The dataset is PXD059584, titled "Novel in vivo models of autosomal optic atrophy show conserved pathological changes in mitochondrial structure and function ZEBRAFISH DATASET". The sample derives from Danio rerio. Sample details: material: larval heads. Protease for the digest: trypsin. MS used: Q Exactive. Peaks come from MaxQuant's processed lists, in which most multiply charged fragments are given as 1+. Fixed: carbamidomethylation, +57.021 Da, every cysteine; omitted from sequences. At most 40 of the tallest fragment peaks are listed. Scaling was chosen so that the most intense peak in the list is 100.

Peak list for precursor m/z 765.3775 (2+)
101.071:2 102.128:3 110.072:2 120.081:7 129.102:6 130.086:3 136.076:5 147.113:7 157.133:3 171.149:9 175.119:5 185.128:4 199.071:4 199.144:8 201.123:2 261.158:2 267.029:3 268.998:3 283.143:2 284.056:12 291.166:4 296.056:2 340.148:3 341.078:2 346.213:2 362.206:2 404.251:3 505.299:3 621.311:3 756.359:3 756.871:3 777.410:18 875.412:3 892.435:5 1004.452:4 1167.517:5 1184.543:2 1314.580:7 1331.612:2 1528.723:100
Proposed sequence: VVFYEDRNFQGR, probability 0.99
Modifications: none; Molecular formula: C69H100N20O20; Theoretical neutral mass: 1528.7423 Da; Mass error: -1.2 ppm; Intensity explained: 33%; Bond coverage: 6 of 11; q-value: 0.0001; Order not fixed by the main ion series: Y4-E5, N8-G11
Peak labels:
175.119 → y1
621.311 → y5
777.410 → y6
892.435 → y7
1184.543 → y9
1331.612 → y10
199.144 → b2
346.213 → b3
875.412 → y7-NH3
1004.452 → y8-NH3
1167.517 → y9-NH3
1314.580 → y10-NH3
171.149 → a2
756.871 → precursor-NH3²⁺
101.071 → imm Q
120.081 → imm F
136.076 → imm Y